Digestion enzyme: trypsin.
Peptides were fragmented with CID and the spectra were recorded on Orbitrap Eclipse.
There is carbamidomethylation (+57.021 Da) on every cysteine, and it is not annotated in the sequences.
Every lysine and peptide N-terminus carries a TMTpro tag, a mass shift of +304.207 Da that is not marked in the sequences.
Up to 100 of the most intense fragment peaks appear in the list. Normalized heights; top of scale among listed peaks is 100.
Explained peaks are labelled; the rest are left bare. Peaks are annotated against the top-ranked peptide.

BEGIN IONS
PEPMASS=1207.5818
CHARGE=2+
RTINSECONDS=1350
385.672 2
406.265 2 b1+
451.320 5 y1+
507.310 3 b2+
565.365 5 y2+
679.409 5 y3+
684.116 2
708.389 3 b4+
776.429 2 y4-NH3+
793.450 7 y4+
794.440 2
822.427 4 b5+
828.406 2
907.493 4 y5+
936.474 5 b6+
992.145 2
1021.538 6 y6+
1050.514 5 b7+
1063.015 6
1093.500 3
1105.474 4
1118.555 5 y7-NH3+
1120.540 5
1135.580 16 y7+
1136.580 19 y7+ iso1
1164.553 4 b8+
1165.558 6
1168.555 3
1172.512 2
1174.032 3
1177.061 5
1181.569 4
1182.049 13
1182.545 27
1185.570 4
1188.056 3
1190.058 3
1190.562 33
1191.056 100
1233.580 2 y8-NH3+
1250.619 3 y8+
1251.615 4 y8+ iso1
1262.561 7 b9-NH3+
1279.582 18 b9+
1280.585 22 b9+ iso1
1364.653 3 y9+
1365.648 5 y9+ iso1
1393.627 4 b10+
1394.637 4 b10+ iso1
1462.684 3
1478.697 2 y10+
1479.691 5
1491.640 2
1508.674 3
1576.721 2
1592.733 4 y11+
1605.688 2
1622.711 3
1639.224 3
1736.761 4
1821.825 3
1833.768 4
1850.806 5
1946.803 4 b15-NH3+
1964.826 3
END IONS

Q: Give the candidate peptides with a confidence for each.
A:
  TTSNNNNNDNNNNNNK [confident]

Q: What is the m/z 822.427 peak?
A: Peak m/z 822.427 -> b5+: the first 5 residues (TTSNN), charge 1+.